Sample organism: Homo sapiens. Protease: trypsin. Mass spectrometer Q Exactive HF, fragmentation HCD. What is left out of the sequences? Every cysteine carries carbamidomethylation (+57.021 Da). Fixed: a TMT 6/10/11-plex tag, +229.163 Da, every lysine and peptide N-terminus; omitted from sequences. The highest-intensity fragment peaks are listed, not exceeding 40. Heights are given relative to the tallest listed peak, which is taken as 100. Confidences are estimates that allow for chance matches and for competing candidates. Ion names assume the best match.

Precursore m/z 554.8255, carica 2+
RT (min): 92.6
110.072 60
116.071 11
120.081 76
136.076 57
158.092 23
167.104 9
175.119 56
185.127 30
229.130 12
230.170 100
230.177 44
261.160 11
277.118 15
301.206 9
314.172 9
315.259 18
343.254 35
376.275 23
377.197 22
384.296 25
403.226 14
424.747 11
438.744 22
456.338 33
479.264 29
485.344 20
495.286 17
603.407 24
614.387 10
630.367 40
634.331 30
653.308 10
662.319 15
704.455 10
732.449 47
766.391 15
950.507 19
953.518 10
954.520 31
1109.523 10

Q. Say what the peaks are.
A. 175.119: y1; 377.197: y3; 653.308: y5; 766.391: y6; 343.254: b1; 456.338: b2; 603.407: b3; 732.449: b4; 158.092: y1-NH3; 229.130: y2-NH3; 315.259: a1; 704.455: a4; 120.081: immonium F; 230.170: intact tag

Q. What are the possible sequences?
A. LLFEMAR [99%]